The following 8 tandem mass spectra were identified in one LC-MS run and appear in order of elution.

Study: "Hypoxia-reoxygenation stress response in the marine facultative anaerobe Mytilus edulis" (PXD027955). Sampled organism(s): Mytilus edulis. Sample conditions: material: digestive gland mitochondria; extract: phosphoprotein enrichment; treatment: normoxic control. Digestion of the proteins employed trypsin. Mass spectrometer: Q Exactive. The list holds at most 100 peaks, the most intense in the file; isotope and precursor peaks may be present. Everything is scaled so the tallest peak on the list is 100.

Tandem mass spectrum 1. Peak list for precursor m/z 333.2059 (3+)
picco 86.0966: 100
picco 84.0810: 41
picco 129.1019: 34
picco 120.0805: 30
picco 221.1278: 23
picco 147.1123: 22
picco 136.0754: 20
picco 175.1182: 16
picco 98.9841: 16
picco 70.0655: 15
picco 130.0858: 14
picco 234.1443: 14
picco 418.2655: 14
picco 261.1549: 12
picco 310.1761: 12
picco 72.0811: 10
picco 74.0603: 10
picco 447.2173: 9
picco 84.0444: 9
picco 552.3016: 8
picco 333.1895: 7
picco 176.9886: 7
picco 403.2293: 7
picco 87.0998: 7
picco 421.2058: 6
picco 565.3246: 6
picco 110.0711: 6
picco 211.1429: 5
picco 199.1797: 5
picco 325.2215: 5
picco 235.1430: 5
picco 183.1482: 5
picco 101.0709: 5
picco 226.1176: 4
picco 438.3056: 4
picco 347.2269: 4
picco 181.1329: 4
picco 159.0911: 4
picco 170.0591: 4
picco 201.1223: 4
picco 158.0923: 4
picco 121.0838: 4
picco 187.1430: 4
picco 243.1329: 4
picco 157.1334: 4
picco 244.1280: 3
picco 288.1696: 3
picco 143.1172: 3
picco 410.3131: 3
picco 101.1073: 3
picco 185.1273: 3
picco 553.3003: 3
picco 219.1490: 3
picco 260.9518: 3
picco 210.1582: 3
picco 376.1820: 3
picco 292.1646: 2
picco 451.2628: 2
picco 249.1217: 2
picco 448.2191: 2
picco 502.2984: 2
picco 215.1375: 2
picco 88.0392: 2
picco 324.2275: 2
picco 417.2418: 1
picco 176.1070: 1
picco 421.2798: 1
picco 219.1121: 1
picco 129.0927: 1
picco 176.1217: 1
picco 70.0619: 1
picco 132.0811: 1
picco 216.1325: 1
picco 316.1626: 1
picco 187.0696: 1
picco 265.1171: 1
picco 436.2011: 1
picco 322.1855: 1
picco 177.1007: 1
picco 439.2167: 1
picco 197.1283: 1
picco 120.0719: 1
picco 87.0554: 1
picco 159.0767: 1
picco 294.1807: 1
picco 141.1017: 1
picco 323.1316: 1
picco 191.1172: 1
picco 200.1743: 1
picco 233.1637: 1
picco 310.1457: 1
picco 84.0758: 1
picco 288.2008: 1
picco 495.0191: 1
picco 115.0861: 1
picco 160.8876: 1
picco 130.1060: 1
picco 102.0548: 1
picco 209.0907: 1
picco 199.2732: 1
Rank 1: KVPLLADNK (confident, 99%)
Chemical formula: C45H80N12O13
Share of listed intensity explained: 49%
Bond coverage: 6 of 8
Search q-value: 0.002
Ions assigned: {"70.0655": "Imm-P", "72.0811": "Imm-V", "74.0603": "y1++", "84.0810": "Imm-K-NH3", "86.0966": "Imm-L/I", "87.0554": "Imm-N", "87.0998": "Imm-L/I 13C", "88.0392": "Imm-D", "101.1073": "a1+", "129.1019": "y1-H2O+", "130.0858": "y1-NH3+", "130.1060": "y1-H2O+ 13C", "147.1123": "y1+", "200.1743": "a2+", "210.1582": "b2-H2O+", "211.1429": "b2-NH3+", "244.1280": "y2-NH3+", "261.1549": "y2+", "324.2275": "internal PLL", "325.2215": "b3+", "376.1820": "y3+", "410.3131": "a4+", "417.2418": "b8-H2O++", "421.2798": "b4-NH3+", "438.3056": "b4+", "447.2173": "y4+", "448.2191": "y4+ 13C"}

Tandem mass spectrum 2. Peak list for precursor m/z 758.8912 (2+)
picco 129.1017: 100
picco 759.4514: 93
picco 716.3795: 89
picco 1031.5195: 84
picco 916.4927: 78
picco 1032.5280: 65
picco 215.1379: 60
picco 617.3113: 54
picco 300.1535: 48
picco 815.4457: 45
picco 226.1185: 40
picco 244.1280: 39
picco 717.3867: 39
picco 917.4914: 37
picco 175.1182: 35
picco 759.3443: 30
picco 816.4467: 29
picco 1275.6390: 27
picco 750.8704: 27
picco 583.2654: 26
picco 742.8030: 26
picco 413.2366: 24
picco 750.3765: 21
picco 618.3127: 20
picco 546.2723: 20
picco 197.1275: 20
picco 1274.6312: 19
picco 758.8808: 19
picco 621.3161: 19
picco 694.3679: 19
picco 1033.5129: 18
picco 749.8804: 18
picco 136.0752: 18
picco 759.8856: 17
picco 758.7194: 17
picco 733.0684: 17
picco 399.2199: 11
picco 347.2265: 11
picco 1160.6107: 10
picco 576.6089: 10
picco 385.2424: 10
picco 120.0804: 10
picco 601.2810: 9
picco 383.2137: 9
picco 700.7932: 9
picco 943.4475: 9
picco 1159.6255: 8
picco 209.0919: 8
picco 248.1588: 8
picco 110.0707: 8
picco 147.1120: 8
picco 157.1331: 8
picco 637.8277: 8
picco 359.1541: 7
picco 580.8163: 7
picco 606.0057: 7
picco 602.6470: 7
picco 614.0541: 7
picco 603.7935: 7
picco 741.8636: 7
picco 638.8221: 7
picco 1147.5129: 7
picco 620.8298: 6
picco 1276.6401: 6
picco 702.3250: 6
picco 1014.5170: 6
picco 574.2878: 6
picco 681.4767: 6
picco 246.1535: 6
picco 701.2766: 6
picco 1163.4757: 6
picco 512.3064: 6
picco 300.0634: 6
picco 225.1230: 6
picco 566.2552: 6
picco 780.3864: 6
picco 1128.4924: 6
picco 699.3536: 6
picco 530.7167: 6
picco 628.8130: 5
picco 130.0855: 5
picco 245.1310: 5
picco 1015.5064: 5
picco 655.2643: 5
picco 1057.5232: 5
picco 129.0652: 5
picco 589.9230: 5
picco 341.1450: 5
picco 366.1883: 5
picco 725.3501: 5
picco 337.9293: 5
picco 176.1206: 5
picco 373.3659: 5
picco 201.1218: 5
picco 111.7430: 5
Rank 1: EIDKDTVVAYHAR (confident, 99%)
Chemical formula: C66H105N19O22
Share of listed intensity explained: 55%
Bond coverage: 12 of 12
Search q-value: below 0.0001
Ions assigned: {"110.0707": "Imm-H", "136.0752": "Imm-Y", "175.1182": "y1+", "176.1206": "y1+ 13C", "201.1218": "internal TV", "215.1379": "a2+", "225.1230": "b2-H2O+", "244.1280": "internal DK", "245.1310": "internal DK 13C", "246.1535": "y2+", "359.1541": "internal DKD", "366.1883": "y3-NH3+", "383.2137": "y3+", "546.2723": "y4+", "583.2654": "b5-H2O+", "601.2810": "b5+", "617.3113": "y5+", "618.3127": "y5+ 13C", "628.8130": "y11-H2O++", "637.8277": "y11++", "694.3679": "y12++", "699.3536": "y6-NH3+", "702.3250": "b6+", "716.3795": "y6+", "717.3867": "y6+ 13C", "749.8804": "prec-H2O++", "750.3765": "prec-NH3++", "758.8808": "prec++", "815.4457": "y7+", "816.4467": "y7+ 13C", "916.4927": "y8+", "917.4914": "y8+ 13C", "1031.5195": "y9+", "1032.5280": "y9+ 13C", "1159.6255": "y10+", "1274.6312": "y11+", "1275.6390": "y11+ 13C", "1276.6401": "y11+ 13C2"}

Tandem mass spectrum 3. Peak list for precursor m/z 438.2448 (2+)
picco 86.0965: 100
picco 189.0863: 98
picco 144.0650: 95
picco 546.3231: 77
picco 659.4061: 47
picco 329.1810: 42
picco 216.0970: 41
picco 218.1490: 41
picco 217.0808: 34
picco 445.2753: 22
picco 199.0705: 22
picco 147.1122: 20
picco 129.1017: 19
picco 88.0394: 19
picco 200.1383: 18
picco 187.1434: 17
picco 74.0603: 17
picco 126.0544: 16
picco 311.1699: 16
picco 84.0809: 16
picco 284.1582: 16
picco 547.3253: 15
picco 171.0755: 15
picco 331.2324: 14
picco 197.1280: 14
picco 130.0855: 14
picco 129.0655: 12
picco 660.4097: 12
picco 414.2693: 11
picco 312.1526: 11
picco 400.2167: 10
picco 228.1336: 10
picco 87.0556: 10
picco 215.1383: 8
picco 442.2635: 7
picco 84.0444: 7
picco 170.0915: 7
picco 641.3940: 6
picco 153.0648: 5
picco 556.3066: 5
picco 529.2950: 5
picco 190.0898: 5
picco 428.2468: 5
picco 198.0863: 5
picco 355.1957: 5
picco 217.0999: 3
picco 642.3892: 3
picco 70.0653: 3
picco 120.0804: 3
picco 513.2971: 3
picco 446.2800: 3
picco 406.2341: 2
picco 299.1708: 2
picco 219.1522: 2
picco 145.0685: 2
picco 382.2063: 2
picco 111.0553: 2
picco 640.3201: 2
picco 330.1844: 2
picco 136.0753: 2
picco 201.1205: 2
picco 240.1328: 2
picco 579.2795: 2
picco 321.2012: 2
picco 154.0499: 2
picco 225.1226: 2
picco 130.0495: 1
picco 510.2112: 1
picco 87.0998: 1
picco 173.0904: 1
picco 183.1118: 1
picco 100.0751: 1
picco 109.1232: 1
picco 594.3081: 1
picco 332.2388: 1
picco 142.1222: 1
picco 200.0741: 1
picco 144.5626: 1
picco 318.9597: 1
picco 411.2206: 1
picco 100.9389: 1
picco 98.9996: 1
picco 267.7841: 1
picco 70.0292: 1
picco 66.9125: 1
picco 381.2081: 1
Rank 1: DTLTNIAK (confident, 99%)
Chemical formula: C37H66N10O14
Share of listed intensity explained: 77%
Bond coverage: 6 of 7
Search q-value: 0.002
Protein's organism: Mytilus edulis
Ions assigned: {"74.0603": "Imm-T", "84.0809": "Imm-K-NH3", "86.0965": "Imm-L/I", "87.0556": "Imm-N", "87.0998": "Imm-L/I 13C", "88.0394": "a1+", "129.1017": "y1-H2O+", "130.0855": "y1-NH3+", "147.1122": "y1+", "187.1434": "internal TL-CO", "189.0863": "a2+", "190.0898": "a2+ 13C", "197.1280": "internal TL-H2O", "198.0863": "internal TN-H2O", "199.0705": "b2-H2O+", "200.0741": "b2-H2O+ 13C", "200.1383": "y2-H2O+", "201.1205": "y2-NH3+", "215.1383": "internal TL", "216.0970": "internal TN", "217.0808": "b2+", "217.0999": "internal TN 13C", "218.1490": "y2+", "219.1522": "y2+ 13C", "228.1336": "internal NI", "299.1708": "internal NIA", "311.1699": "internal LTN-H2O", "312.1526": "b3-H2O+", "321.2012": "y6-H2O++", "329.1810": "internal LTN", "330.1844": "internal LTN 13C", "331.2324": "y3+", "332.2388": "y3+ 13C", "400.2167": "internal TNIA", "428.2468": "y4-NH3+", "442.2635": "internal LTNI", "445.2753": "y4+", "446.2800": "y4+ 13C", "529.2950": "y5-NH3+", "546.3231": "y5+", "547.3253": "y5+ 13C", "641.3940": "y6-H2O+", "659.4061": "y6+", "660.4097": "y6+ 13C"}

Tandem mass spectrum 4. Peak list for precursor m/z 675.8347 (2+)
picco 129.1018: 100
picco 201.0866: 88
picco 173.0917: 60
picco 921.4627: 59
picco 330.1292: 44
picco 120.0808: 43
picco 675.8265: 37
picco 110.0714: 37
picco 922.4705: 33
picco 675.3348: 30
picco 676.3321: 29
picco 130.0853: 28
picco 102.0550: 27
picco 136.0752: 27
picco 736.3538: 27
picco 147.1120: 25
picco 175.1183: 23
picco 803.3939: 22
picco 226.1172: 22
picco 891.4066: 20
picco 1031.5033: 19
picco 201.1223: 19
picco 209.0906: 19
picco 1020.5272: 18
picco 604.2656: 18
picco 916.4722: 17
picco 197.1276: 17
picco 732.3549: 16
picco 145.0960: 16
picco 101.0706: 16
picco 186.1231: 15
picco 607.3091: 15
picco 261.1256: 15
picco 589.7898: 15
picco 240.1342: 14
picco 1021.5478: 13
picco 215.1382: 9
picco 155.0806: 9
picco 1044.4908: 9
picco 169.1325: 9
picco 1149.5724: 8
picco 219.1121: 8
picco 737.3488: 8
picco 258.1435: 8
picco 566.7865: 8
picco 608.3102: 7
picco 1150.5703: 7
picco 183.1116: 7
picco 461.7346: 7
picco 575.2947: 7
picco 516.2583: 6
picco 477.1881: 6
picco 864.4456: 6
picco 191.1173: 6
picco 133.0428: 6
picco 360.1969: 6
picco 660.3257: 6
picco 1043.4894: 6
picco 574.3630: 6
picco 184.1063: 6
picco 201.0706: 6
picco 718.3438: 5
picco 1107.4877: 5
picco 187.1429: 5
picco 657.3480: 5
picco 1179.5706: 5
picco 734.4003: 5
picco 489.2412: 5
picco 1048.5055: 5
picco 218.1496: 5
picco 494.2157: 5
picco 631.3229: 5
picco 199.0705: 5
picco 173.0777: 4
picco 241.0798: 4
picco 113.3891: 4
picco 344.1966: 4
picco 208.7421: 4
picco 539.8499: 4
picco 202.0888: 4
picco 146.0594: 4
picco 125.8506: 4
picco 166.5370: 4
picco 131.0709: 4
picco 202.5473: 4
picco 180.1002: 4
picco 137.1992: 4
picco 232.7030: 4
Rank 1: TAFDLAKDEGQR (confident, 99%)
Chemical formula: C57H91N17O21
Share of listed intensity explained: 24%
Bond coverage: 10 of 11
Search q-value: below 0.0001
Protein's organism: Mytilus edulis
Ions assigned: {"101.0706": "Imm-Q", "102.0550": "Imm-E", "120.0808": "Imm-F", "145.0960": "a2+", "155.0806": "b2-H2O+", "173.0917": "b2+", "175.1183": "y1+", "360.1969": "y3+", "489.2412": "y4+", "516.2583": "y9++", "589.7898": "y10++", "604.2656": "y5+", "732.3549": "y6+", "803.3939": "y7+", "916.4722": "y8+", "1031.5033": "y9+", "1048.5055": "b10+"}

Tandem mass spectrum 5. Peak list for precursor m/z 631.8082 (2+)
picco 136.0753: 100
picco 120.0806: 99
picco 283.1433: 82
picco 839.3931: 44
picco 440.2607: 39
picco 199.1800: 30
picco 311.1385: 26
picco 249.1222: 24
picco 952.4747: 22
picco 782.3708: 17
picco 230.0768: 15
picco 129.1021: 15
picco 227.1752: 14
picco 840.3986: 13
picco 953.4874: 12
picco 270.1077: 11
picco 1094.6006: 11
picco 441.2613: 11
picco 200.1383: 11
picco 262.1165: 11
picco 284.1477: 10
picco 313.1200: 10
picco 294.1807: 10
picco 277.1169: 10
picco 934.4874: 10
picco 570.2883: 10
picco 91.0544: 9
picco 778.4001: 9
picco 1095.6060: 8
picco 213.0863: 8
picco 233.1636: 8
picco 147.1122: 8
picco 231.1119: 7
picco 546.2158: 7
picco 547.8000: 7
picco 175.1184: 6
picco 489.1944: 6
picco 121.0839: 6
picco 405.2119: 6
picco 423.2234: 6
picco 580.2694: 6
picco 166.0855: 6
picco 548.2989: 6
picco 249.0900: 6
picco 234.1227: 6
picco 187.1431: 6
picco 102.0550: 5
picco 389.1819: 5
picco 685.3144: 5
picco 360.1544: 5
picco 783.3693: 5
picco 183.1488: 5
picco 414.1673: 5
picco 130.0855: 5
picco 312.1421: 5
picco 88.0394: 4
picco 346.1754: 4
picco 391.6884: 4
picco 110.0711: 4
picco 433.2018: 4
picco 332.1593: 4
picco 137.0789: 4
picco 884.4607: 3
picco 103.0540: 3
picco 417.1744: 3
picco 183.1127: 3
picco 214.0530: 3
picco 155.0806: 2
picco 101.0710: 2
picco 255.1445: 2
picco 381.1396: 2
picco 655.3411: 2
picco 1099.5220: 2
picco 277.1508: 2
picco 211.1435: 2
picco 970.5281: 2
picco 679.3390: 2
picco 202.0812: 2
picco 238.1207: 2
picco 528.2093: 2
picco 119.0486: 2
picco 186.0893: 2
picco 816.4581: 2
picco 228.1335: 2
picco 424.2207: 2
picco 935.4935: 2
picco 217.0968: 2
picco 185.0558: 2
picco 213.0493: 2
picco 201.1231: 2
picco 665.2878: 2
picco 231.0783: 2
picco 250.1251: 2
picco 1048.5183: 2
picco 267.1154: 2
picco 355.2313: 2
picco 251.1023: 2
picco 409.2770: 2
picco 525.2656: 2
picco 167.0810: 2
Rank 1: YFIGPDFEFK (confident, 99%)
Chemical formula: C64H83N11O16
Share of listed intensity explained: 61%
Bond coverage: 8 of 9
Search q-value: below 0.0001
Ions assigned: {"88.0394": "Imm-D", "102.0550": "Imm-E", "120.0806": "Imm-F", "121.0839": "Imm-F 13C", "129.1021": "y1-H2O+", "130.0855": "y1-NH3+", "136.0753": "Imm-Y", "137.0789": "Imm-Y 13C", "147.1122": "y1+", "155.0806": "internal GP", "213.0863": "internal PD", "249.1222": "internal FE-CO", "250.1251": "internal FE-CO 13C", "270.1077": "internal GPD", "277.1169": "internal FE", "277.1508": "y2-NH3+", "283.1433": "a2+", "284.1477": "a2+ 13C", "294.1807": "y2+", "311.1385": "b2+", "312.1421": "b2+ 13C", "360.1544": "internal PDF", "391.6884": "y6++", "405.2119": "y3-H2O+", "417.1744": "internal GPDF", "423.2234": "y3+", "424.2207": "b3+", "489.1944": "internal PDFE", "570.2883": "y4+", "685.3144": "y5+", "782.3708": "y6+", "783.3693": "y6+ 13C", "839.3931": "y7+", "840.3986": "y7+ 13C", "952.4747": "y8+"}

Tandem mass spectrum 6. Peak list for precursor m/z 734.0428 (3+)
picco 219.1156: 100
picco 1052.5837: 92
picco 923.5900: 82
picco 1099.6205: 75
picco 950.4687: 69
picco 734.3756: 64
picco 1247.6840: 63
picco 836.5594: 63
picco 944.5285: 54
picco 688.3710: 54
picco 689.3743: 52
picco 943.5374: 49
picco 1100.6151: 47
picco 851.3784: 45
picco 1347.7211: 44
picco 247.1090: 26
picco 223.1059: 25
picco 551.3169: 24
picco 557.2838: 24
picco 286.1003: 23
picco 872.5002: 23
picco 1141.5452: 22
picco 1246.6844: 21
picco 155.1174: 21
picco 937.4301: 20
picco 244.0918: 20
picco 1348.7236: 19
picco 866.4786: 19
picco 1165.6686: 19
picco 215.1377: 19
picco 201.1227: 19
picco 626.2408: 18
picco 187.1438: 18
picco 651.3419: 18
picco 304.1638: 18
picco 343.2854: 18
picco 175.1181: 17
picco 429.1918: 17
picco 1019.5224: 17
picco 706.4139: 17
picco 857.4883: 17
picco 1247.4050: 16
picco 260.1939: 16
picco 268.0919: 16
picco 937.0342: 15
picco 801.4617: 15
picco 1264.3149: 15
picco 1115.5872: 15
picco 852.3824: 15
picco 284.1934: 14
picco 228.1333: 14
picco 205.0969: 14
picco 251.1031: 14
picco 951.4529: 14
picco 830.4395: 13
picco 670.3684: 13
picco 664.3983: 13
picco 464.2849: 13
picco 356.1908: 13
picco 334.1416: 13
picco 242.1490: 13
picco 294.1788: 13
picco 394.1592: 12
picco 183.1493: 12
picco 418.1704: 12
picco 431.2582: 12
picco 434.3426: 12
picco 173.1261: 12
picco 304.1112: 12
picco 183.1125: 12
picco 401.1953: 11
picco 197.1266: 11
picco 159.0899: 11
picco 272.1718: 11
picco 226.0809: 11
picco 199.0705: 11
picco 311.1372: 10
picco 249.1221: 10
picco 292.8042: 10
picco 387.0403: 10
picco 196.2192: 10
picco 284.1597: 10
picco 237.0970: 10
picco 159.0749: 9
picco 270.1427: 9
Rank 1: M[Oxidation]VSYENLTFGVAAIHSGFKL (confident, 99%)
Chemical formula: C101H154N24O29S
Share of listed intensity explained: 32%
Bond coverage: 13 of 19
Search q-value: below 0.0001
Ions assigned: {"183.1125": "b2-CH4SO+", "219.1156": "a2+", "228.1333": "internal GVA", "242.1490": "internal VAA", "247.1090": "b2+", "260.1939": "y2+", "270.1427": "b3-CH4SO+", "304.1638": "internal FGV", "334.1416": "b3+", "464.2849": "y4+", "551.3169": "y5+", "626.2408": "b5+", "670.3684": "y6-H2O+", "688.3710": "y6+", "801.4617": "y7+", "872.5002": "y8+", "943.5374": "y9+", "1099.6205": "y11+", "1100.6151": "y11+ 13C", "1246.6844": "y12+", "1347.7211": "y13+", "1348.7236": "y13+ 13C"}

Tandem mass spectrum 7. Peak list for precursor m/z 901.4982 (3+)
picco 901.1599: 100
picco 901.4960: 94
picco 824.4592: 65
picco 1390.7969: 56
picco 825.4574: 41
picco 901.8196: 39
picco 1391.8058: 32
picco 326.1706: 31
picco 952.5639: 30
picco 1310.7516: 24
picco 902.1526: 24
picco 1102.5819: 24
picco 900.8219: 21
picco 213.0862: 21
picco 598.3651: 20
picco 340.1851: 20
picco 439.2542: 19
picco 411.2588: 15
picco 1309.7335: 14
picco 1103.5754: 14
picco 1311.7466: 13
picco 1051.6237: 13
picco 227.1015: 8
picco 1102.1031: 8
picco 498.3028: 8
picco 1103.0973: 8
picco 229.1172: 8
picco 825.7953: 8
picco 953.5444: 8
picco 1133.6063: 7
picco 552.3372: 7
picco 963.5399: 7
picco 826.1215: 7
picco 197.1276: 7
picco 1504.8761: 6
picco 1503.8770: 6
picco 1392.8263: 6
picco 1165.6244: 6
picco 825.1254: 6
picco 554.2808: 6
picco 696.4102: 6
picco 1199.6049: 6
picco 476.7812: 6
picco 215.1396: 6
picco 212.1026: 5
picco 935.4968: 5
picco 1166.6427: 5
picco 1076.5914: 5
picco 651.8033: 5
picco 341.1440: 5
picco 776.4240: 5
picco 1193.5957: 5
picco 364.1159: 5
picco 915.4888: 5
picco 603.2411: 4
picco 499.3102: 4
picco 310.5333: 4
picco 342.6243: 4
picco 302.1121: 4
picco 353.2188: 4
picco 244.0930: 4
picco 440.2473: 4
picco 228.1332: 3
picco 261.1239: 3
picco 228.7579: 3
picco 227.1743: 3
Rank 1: LPDIIDFDNGVLPELVKPEPNLVR (probable, 90%)
Chemical formula: C124H200N30O37
Share of listed intensity explained: 53%
Bond coverage: 9 of 23
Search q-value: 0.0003
Protein's organism: Mytilus edulis
Ions assigned: {"212.1026": "internal PN", "213.0862": "internal PD", "227.1015": "internal PE", "227.1743": "internal II", "228.1332": "internal NL", "229.1172": "internal DI", "326.1706": "b3+", "340.1851": "internal LPE", "341.1440": "internal EPN", "411.2588": "a4+", "439.2542": "b4+", "476.7812": "y8++", "552.3372": "b5+", "554.2808": "internal PDIID", "598.3651": "y5+", "824.4592": "y7+", "825.4574": "y7+ 13C", "901.4960": "prec+++", "952.5639": "y8+", "1051.6237": "y9+", "1390.7969": "y12+", "1391.8058": "y12+ 13C", "1503.8770": "y13+", "1504.8761": "y13+ 13C"}

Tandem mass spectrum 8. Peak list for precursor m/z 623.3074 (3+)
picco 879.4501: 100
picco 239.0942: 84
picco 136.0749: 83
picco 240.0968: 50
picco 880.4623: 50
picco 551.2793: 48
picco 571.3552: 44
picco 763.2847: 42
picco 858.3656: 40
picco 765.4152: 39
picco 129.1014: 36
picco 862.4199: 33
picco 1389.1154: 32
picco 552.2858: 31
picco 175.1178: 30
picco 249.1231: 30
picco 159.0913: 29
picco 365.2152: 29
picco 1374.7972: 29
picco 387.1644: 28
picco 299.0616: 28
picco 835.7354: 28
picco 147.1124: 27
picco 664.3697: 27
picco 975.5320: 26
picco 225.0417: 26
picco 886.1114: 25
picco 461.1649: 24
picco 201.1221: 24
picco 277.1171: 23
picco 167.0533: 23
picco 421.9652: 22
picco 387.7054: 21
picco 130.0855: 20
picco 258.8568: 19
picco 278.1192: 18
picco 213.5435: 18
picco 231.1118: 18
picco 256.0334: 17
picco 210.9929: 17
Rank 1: EQFEDNIINTIGEFAK (probable, 90%)
Chemical formula: C83H126N20O29
Share of listed intensity explained: 43%
Bond coverage: 7 of 15
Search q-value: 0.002
Protein's organism: Mytilus edulis
Ions assigned: {"129.1014": "y1-H2O+", "130.0855": "y1-NH3+", "147.1124": "y1+", "201.1221": "y2-NH3+", "249.1231": "internal FE-CO", "277.1171": "internal FE", "365.2152": "y3+", "387.1644": "b3-H2O+", "551.2793": "y5+", "552.2858": "y5+ 13C", "664.3697": "y6+", "763.2847": "b6+", "765.4152": "y7+", "858.3656": "b7-H2O+", "862.4199": "y8-NH3+", "879.4501": "y8+"}